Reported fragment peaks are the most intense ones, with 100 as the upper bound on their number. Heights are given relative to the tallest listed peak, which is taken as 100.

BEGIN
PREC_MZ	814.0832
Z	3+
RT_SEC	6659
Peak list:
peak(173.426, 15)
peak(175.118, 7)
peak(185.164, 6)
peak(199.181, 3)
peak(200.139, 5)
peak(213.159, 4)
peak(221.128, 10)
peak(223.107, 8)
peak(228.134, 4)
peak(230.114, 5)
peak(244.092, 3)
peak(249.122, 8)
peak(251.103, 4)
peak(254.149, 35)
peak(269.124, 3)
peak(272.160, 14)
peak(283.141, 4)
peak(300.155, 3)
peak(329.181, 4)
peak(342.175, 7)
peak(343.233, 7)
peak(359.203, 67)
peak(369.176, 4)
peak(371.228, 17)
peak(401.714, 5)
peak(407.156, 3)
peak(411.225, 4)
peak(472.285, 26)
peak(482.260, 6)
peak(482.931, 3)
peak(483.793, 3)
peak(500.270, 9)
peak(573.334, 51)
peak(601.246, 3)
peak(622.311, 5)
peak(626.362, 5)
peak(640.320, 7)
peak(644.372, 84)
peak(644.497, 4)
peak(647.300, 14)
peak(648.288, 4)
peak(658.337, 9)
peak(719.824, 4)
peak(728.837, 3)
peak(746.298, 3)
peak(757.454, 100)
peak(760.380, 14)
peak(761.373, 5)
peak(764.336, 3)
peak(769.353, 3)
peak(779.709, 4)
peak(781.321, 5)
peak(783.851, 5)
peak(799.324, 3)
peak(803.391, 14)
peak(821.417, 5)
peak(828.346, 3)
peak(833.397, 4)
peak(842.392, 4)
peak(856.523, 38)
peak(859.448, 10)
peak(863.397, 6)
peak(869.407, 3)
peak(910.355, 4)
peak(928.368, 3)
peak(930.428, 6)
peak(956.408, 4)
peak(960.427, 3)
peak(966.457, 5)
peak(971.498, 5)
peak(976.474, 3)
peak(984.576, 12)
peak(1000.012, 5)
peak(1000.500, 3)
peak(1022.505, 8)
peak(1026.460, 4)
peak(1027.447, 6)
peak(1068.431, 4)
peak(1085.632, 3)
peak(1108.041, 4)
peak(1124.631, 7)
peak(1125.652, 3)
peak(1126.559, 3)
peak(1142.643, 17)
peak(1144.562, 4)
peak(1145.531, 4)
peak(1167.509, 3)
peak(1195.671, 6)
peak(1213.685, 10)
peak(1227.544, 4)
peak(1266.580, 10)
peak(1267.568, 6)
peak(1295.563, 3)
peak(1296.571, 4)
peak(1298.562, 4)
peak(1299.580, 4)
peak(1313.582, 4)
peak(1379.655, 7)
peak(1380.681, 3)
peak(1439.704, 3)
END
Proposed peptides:
1. ASIVEGTYYDQAGTQVIATIPSR | 99%
Calculated monoisotopic mass: 2439.2282 Da
Backbone bonds with an ion: 15 of 22
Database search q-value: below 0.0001
Protein match: Large ribosomal subunit protein uL10 (rplJ, A0ABV1D9T0)
Location: 109-131
Taxon: Enterocloster hominis
Neutral mass: 2439.228 Da
Stretches of unproven order: A1-I3, G6-T7, Y8-Q11, P21-S22
Peak identities:
757.454 y7
644.372 y6
359.203 y3
573.334 y5
856.523 y8
254.149 b3-H2O
472.285 y4
371.228 b4
1142.643 y11
803.391 b8-H2O
272.160 b3
984.576 y9
1213.685 y12
500.270 b5
658.337 b7
343.233 a4
342.175 y3-NH3
1124.631 y11-H2O
175.118 y1
185.164 int. IV-CO
482.260 b5-H2O
1195.671 y12-H2O
966.457 b9-H2O
230.114 int. TQ
626.362 y6-H2O
228.134 y4-NH3^2
1227.544 b11
213.159 int. IV
329.181 int. TQV
407.156 int. YDQ
483.793 y9-H2O^2
1085.632 y10
244.092 int. DQ

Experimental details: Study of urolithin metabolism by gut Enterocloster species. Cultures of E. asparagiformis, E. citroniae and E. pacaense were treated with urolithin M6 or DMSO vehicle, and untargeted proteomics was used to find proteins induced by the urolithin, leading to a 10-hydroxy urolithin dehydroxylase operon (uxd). Sample conditions: material: cell lysate; treatment: vehicle (DMSO); time: 4 h. Enzyme: trypsin. Data acquired on Orbitrap Fusion.